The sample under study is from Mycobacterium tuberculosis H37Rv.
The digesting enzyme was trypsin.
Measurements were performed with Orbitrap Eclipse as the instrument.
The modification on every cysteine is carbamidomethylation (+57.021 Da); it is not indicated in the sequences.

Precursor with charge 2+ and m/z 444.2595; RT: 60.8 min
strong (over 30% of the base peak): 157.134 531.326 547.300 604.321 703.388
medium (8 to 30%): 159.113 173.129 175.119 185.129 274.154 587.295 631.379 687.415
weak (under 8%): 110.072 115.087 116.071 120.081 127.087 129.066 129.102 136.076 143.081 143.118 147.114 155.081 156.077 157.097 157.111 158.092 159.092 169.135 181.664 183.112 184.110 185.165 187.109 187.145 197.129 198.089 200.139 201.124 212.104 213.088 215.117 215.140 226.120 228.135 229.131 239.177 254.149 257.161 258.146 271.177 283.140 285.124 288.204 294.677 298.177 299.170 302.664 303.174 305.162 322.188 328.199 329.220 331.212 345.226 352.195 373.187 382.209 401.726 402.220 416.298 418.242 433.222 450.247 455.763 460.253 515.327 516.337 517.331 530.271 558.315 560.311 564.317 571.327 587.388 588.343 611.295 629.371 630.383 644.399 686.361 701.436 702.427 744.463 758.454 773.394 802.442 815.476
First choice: ALVGPQFR
Assignment confidence: confident, 99%
Competing matches: none found
Modifications: none; Chemical formula: C41H66N12O10; Error: +2.2 ppm; Share of listed intensity explained: 58%; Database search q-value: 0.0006; Source protein: Uncharacterized protein Rv0738 (Rv0738, P9WKS3); Position in protein: 144-151; Taxon: Mycobacterium tuberculosis; Order not shown by the fragments: A1-L2
Matched peaks:
ion	m/z
y1	175.119
y2	322.188
y3	450.247
y4	547.300
y4++	274.154
y5	604.321
y5++	302.664
y6	703.388
y6++	352.195
b2	185.129
y1-NH3	158.092
y2-NH3	305.162
y3-NH3	433.222
y4-NH3	530.271
y5-NH3	587.295
y6-NH3	686.361
a2	157.134
int GP-CO	127.087
int VG-CO	129.102
int GP	155.081
int VG	157.097
int PQ	226.120
int VGP	254.149
int GPQ	283.140
int PQF	373.187
int VGPQ	382.209
imm(F)	120.081
Another precursor seems to contribute: AGGGLSGVLR (2+, m/z 443.76): b2 129.066, y2 288.204, y5 531.326, y7 701.436, y8 758.454, y9 815.476